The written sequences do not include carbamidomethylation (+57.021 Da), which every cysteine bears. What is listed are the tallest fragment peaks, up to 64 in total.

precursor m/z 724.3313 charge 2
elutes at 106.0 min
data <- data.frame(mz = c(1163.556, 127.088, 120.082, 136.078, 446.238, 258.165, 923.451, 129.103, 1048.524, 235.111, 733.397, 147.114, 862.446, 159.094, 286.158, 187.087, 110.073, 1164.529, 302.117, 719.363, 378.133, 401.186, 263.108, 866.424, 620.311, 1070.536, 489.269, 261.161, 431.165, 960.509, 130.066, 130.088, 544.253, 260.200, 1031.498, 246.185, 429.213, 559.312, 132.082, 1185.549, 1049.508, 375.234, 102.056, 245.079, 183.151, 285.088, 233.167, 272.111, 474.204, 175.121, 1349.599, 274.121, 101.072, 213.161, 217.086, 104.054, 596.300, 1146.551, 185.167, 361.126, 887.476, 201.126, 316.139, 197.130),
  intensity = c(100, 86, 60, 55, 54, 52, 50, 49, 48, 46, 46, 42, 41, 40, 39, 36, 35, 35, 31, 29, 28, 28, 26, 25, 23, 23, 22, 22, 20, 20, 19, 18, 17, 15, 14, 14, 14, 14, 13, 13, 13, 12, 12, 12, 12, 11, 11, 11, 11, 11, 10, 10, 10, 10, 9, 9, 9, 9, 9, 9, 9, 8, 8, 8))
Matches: {"DFDFGFCIPSSR": 0.99}
PTMs: only the fixed ones
Molecular formula: C65H90N16O20S
Monoisotopic mass: 1446.6238 Da
Error: +16.7 ppm
Cleavages seen: 8 of 11
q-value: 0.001
Protein match: Protein unc-119 homolog B (UNC119B, A6NIH7)
Residues: 187-198
Measured neutral mass: 1446.648 Da
Termini: one end was not made by the enzyme
Peak labels: 120.082 imm F, 175.121 y1, 235.111 a2, 263.108 b2, 378.133 b3, 429.213 y4-NH3, 446.238 y4, 559.312 y5, 719.363 y6, 866.424 y7, 923.451 y8, 1070.536 y9, 1185.549 y10

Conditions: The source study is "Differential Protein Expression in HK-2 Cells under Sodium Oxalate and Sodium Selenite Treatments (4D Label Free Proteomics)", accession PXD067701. Organism(s): Homo sapiens. The proteins were cleaved with trypsin. The peptide ions were fragmented by HCD; the mass spectrometer was Q Exactive.